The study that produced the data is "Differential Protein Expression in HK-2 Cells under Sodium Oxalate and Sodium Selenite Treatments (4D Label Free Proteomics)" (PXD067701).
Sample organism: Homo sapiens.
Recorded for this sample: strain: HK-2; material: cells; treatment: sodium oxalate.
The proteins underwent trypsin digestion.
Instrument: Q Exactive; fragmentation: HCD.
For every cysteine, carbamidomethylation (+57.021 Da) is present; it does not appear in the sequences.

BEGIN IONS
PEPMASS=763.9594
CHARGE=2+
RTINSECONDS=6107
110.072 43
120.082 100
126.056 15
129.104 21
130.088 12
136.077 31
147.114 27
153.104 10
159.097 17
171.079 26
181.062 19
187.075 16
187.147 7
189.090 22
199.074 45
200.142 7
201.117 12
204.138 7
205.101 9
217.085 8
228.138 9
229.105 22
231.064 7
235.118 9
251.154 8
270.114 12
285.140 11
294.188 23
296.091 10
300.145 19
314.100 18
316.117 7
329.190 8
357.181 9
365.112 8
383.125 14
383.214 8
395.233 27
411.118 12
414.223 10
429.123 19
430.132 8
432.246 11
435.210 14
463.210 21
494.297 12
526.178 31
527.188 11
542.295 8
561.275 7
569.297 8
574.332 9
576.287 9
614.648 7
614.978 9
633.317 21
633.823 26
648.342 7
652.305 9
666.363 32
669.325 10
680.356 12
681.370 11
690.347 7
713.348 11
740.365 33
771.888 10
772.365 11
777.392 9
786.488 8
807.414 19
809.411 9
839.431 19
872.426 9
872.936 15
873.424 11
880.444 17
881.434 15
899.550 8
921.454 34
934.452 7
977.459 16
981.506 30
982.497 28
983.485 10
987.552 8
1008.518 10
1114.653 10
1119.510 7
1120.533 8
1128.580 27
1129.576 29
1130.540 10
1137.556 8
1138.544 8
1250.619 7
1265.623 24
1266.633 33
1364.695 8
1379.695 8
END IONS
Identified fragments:
395.233	b4-H2O
574.332	y5
786.488	y7
899.550	y8
1114.653	y10
Interpretation: EVLASQLLVLTGQR
Match confidence: strong
Other possibilities: -
PTMs: none
Formula: C67H119N19O21
Calculated mass: 1525.8828 Da
Mass error: +14.0 ppm
Source protein: Rab3 GTPase-activating protein non-catalytic subunit (RAB3GAP2, Q9H2M9)
Position in protein: 1298-1311
Protein's organism: Homo sapiens
Order not fixed by the main ion series: E1-A4, S5-Q6, L8-V9, L10-R14